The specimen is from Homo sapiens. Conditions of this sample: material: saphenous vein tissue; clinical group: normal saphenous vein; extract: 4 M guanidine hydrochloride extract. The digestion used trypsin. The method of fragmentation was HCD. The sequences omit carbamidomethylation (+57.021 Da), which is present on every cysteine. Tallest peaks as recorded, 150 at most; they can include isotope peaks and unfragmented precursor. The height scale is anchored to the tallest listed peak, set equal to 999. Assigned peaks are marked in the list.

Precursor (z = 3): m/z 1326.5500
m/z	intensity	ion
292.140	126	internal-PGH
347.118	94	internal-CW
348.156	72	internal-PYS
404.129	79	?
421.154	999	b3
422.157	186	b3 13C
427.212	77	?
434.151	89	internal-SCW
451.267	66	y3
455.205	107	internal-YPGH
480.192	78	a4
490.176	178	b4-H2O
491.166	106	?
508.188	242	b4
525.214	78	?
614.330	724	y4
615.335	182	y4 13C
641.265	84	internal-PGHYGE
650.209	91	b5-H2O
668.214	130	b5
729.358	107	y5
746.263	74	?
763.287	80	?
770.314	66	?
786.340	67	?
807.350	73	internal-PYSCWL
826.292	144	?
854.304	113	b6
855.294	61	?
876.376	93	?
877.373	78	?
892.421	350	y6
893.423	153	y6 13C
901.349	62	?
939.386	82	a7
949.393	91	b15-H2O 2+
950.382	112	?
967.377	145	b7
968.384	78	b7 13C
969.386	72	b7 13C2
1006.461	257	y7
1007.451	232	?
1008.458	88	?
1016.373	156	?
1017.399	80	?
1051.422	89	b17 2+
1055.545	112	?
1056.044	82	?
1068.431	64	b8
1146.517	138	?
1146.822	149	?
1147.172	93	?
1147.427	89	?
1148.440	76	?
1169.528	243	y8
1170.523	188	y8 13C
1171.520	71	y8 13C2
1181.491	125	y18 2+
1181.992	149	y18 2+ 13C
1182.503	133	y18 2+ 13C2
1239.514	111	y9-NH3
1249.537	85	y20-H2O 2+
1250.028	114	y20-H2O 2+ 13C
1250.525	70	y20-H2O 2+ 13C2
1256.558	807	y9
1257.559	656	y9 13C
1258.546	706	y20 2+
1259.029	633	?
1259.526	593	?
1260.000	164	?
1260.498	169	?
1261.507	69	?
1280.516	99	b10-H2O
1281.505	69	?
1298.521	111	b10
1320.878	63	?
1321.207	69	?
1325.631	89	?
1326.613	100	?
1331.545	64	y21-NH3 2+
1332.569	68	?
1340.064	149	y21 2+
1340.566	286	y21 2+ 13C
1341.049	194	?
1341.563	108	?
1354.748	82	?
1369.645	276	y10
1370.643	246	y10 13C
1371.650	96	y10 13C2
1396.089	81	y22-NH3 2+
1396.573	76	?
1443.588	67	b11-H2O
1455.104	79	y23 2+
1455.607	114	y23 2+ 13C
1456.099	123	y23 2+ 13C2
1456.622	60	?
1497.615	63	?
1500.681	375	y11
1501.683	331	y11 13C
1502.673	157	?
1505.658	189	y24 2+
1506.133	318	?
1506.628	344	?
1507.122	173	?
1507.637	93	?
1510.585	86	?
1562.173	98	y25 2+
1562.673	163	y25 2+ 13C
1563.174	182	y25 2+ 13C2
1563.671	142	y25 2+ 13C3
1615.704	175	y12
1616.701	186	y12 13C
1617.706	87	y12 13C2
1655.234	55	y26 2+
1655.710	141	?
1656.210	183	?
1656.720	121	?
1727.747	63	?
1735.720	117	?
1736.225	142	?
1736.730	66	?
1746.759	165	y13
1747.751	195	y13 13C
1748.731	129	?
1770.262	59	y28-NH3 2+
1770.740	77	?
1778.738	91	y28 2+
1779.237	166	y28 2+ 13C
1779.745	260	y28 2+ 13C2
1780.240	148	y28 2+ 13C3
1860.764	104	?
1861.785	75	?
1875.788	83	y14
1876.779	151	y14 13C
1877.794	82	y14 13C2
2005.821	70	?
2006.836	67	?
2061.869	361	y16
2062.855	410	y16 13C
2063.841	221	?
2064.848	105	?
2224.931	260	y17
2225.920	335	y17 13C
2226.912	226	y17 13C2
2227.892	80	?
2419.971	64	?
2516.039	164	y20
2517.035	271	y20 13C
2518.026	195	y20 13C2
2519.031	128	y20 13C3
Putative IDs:
#1 CPYSCWLTTEYPGHYGEEMDMISYNYDYYIR isolated at M+1 - 90%
Modifications: only the fixed ones; Formula: C179H242N40O56S4; Explained intensity: 66%; From protein: Dermatopontin (DPT, Q07507); Organism: Homo sapiens; Order not shown by the fragments: C1-Y3, T9-E10, P12-G13, G16-E17, Y29-R31